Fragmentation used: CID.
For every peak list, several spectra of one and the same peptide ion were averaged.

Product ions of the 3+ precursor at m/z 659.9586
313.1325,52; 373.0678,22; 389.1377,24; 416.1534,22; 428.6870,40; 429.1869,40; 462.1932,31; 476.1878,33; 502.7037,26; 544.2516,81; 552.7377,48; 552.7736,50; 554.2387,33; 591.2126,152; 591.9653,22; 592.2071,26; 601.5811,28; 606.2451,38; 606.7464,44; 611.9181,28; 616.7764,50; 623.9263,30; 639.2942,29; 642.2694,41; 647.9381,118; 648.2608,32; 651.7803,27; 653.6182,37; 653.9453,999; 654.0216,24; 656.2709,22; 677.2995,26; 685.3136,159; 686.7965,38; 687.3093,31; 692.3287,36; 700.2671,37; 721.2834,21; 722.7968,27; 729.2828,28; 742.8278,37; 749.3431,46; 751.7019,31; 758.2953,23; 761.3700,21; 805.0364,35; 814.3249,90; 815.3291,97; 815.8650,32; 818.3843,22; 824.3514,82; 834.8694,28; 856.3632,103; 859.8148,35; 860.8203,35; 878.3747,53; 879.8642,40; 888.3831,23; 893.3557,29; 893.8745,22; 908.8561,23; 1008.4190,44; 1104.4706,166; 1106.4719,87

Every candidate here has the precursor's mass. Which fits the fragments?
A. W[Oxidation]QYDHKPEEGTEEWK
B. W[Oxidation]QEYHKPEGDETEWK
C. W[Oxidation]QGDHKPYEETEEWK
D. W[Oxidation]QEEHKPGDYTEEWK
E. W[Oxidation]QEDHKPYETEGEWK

Best fit: A
Matched b and y fragment ions: 9 for A, 3 for B, 3 for C, 4 for D and 4 for E.

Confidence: 99%
Labelled peaks: 416.1534 internal-YDH | 428.6870 b6-H2O++ | 429.1869 b6-H2O++ 13C | 476.1878 b3-H2O | 544.2516 internal-YDHK | 552.7377 y9++ | 591.2126 b4-H2O | 592.2071 b4-H2O 13C | 606.2451 b9-H2O++ | 606.7464 b9-NH3++ | 616.7764 y10++ | 653.9453 precursor-H2O+++ | 685.3136 y11++ | 742.8278 y12++ | 749.3431 y6 | 814.3249 b13-H2O++ | 824.3514 y13++ | 856.3632 b6-H2O | 878.3747 y7 | 879.8642 y14-NH3++ | 888.3831 y14++ | 1104.4706 y9